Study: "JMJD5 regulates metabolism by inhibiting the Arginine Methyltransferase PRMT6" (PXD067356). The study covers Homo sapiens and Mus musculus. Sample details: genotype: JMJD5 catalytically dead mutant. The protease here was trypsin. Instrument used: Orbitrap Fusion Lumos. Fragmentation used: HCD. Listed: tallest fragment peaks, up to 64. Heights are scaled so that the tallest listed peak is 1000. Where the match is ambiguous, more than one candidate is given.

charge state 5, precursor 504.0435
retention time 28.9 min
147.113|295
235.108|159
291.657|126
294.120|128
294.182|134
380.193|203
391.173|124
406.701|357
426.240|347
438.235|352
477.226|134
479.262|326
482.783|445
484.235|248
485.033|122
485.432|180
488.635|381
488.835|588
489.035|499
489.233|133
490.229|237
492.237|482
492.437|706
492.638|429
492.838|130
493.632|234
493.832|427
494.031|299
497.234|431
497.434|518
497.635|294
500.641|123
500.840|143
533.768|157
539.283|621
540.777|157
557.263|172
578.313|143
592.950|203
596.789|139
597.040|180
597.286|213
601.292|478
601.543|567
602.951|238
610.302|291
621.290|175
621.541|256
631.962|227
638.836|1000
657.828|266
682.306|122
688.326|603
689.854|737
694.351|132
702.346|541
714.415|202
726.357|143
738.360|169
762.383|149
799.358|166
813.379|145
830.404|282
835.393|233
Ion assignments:
m/z 147.113: y(1)+ +K
m/z 294.182: y(2)+ +F
m/z 438.235: y(4)+ +GS
m/z 539.283: y(5)+ +T
m/z 702.346: y(6)+ +Y
m/z 830.404: y(7)+ +Q
m/z 484.235: y(8)++ +H
m/z 540.777: y(9)++ +L
m/z 657.828: y(11)++ +SF
m/z 726.357: y(12)++ +H
m/z 835.393: y(14)++ +SM
m/z 557.263: y(14)+++
m/z 602.951: y(15)+++ +H
m/z 631.962: y(16)+++ +S
m/z 813.379: y(7)-NH3+
m/z 406.701: y(7)-H2O++
m/z 500.641: prec-NH3^5
m/z 500.840: prec-NH3^5 iso1
Candidate: NGRPPTSHSMHSFLHQYTGSFK (0.99)
Calculated monoisotopic mass: 2515.1815 Da
Error: -0.2 ppm
Explained intensity: 25%
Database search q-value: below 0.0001
From protein: Cyclin-dependent kinase 17 (CDK17, Q00537)
Protein's organism: Homo sapiens
Neutral mass: 2515.181 Da
Order not shown by the fragments: N1-T6, S9-M10, S12-F13, G19-S20
Apparently also in the isolation window: IEHVMQPLLHQPSDNQK/4 at m/z 504.26, with b(3)+ 380.193, b(4)+ 479.262, b(5)+ 610.302, y(6)+ 688.326, b(6)+ 738.360